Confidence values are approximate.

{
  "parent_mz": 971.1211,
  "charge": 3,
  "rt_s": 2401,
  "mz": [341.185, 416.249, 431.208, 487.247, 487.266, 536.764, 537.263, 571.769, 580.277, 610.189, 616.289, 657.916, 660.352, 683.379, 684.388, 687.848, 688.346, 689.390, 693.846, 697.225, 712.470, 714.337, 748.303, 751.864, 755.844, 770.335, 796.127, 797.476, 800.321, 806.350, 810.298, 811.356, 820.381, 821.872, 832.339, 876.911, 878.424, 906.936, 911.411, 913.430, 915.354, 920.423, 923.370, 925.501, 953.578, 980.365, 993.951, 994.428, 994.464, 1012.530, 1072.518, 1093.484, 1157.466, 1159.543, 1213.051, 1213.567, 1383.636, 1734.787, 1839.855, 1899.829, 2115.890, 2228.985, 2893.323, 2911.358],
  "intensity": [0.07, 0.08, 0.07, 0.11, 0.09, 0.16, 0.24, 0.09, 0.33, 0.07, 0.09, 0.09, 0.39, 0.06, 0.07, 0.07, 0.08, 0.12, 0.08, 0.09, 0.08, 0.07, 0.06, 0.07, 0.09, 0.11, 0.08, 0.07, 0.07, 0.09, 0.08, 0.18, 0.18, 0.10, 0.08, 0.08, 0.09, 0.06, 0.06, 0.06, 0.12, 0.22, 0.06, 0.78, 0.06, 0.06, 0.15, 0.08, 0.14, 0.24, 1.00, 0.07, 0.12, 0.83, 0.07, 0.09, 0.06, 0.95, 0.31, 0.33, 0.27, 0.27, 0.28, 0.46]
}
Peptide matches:
#1 SLGTGAPVIESPY[+79.9663]GETISPEDAPESISK | 0.90
Formula: C123H196N29O50P | Calculated mass: 2910.3423 Da | Protein match: Cleavage stimulation factor subunit 2 (CSTF2, P33240)
Ion assignments: 660.352 is y6, 1072.518 is y10, 536.764 is y10^2, 1159.543 is y11, 580.277 is y11^2, 751.864 is y14^2, 1899.829 is y17, 993.951 is y18^2, 2115.890 is y19, 2228.985 is y20, 1213.051 is y22^2, 487.247 is b6, 683.379 is b8, 925.501 is b10, 1012.530 is b11, 1839.855 is b18, 416.249 is y4-18, 571.769 is y11-17^2, 341.185 is b4-18, 1734.787 is b17-18, 2911.358 is prec

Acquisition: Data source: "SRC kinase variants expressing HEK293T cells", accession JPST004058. The sample was sourced from Homo sapiens. The sample: strain: HEK293T; material: cell lysate; extract: TiO2 phosphopeptide enrichment. The peptides come from proteins digested with trypsin.